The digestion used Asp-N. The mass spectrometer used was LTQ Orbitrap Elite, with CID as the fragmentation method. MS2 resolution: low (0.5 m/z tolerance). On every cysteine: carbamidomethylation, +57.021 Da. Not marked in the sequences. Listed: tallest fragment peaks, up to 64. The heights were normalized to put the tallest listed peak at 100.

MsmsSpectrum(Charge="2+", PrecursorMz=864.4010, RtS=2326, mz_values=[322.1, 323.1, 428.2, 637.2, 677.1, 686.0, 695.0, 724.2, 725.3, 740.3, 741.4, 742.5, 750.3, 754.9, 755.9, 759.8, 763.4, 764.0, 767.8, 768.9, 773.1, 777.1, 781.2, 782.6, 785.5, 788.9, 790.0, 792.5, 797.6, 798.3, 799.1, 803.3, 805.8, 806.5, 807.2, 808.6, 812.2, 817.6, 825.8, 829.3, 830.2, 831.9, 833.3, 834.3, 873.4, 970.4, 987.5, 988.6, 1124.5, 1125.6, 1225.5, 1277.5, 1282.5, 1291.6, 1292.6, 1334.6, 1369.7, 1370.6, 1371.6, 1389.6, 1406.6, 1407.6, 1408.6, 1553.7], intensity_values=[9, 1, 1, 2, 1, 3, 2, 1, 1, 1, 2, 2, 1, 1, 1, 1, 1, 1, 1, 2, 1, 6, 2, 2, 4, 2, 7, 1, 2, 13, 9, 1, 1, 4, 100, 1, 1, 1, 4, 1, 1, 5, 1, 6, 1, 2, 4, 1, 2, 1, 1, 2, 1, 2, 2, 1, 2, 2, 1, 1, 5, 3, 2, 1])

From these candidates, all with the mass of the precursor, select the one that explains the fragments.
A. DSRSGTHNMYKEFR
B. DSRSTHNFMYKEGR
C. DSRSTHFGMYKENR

Answer: A

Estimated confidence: high, 99%
Peaks accounted for:
- y2, 322.1
- y5, 742.5
- y13-H2O^2 or y13-NH3^2, 798.3
- y13^2, 807.2
- y7, 987.5
- y7 iso1, 988.6
- y8, 1124.5
- y8 iso1, 1125.6
- y11, 1369.7
- y11 iso1, 1370.6
- b12, 1406.6
- b12 iso1, 1407.6